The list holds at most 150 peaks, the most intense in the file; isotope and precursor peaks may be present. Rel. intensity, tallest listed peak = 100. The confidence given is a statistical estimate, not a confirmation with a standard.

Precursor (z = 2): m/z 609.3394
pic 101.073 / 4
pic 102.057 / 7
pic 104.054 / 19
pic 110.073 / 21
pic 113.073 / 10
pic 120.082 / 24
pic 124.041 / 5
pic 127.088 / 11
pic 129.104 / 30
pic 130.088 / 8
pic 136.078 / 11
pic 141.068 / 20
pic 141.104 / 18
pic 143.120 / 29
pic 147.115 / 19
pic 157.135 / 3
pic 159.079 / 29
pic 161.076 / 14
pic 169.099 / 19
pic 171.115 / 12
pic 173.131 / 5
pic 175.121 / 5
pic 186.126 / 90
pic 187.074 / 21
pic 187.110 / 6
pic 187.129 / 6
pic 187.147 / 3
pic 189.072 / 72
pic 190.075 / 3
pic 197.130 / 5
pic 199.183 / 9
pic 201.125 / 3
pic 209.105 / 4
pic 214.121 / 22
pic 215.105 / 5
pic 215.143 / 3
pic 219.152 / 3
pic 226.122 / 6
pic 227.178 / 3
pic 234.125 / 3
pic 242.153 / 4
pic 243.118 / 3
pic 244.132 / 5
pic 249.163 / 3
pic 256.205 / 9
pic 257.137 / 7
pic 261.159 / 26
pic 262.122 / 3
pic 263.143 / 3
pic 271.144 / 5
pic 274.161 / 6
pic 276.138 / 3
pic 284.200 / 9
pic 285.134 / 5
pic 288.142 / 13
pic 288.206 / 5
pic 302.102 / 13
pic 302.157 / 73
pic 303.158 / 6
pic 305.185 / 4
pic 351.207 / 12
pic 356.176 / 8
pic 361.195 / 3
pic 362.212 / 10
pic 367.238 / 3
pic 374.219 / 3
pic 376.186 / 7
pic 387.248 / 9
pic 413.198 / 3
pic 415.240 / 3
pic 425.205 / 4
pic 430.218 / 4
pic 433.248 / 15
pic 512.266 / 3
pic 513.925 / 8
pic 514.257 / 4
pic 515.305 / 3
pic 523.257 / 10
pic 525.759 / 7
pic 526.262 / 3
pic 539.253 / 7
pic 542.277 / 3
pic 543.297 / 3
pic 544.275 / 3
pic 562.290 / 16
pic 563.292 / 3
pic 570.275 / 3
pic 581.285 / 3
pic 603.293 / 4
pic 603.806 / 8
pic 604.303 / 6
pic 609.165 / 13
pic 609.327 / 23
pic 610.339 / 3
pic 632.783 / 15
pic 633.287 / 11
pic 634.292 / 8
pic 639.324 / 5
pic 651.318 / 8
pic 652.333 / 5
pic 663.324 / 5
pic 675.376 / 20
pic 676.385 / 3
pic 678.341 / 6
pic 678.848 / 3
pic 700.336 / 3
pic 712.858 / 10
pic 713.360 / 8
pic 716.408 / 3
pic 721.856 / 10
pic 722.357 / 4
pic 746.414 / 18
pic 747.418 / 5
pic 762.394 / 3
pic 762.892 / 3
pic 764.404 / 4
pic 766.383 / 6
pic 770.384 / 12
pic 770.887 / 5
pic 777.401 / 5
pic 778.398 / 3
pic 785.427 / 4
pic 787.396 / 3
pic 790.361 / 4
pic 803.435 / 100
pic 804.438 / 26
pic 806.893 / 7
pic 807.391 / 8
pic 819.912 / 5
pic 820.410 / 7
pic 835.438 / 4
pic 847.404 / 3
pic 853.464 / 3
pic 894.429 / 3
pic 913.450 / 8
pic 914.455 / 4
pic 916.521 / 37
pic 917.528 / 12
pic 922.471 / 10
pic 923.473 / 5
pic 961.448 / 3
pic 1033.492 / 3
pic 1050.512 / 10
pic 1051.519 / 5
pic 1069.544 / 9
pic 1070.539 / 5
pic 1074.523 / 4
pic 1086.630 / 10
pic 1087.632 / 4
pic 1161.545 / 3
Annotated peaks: 147.115 y(1) +K; 305.185 y(3) +GT; 362.212 y(4) +G; 433.248 y(5) +A; 562.290 y(6) +E; 675.376 y(7) +I; 746.414 y(8) +A; 803.435 y(9) +G; 916.521 y(10) +L; 515.305 y(11) 2+ +L; 1086.630 y(12) +G; 189.072 b(2) +MG; 302.157 b(3) +L; 415.240 b(4) +L; 543.297 b(6) +GA; 785.427 b(8) +IE; 129.104 y(1)-H2O; 130.088 y(1)-NH3; 544.275 y(6)-H2O; 161.076 a(2); 274.161 a(3); 387.248 a(4); 242.153 LGA internal; 284.200 GLL internal; 102.057 immonium E; 104.054 immonium M; 190.075 b(2) isotope; 303.158 b(3) isotope; 563.292 y(6) isotope; 676.385 y(7) isotope; 747.418 y(8) isotope; 804.438 y(9) isotope; 917.528 y(10) isotope; 1087.632 y(12) isotope
Best hit: MGLLGAIEAGGTK
Probability correct: 99%
Next best: none found
Modified residues: none
Formula: C52H92N14O17S
Calculated monoisotopic mass: 1216.6486 Da
Mass error: +12.9 ppm
Share of listed intensity explained: 38%
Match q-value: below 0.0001
Precursor neutral mass: 1216.664 Da

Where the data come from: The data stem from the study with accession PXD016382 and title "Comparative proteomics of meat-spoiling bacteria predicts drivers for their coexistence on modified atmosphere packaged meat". Sample conditions: material: bacterial cells; medium: meat simulation medium; time: exponential growth phase. Cleaved with trypsin. Note that the data were acquired on Q Exactive HF-X with HCD fragmentation.